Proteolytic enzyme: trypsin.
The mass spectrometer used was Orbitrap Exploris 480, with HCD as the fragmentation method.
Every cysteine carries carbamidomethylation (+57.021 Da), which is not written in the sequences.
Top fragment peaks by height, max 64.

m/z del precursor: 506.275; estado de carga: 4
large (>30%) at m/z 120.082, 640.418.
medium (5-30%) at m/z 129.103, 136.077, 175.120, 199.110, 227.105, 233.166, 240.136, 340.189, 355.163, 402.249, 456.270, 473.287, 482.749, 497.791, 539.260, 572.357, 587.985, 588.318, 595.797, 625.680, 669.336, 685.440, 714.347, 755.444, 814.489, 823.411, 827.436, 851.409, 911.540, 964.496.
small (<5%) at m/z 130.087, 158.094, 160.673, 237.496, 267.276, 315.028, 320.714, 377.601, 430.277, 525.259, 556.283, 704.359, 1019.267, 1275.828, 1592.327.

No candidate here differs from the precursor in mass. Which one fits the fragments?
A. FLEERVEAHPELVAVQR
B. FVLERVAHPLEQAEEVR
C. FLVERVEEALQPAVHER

Option: A; peptide: FLEERVEAHPELVAVQR. b and y ions with a match: 12 for A, 2 for B and 3 for C.

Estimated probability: 99%
Fragment assignments: immonium F = 120.082, y6 = 685.440, y8 = 911.540, y15+++ isotope = 588.318, y1 = 175.120, a2 = 233.166, y8++ = 456.270, y5 = 572.357, y4 = 473.287, y15+++ = 587.985, int. PE = 227.105, int. PE-CO = 199.110, b11++ = 669.336, y7 = 814.489, y16+++ = 625.680, int. PEL = 340.189, y3 = 402.249, y1-NH3 = 158.094, b9++ = 556.283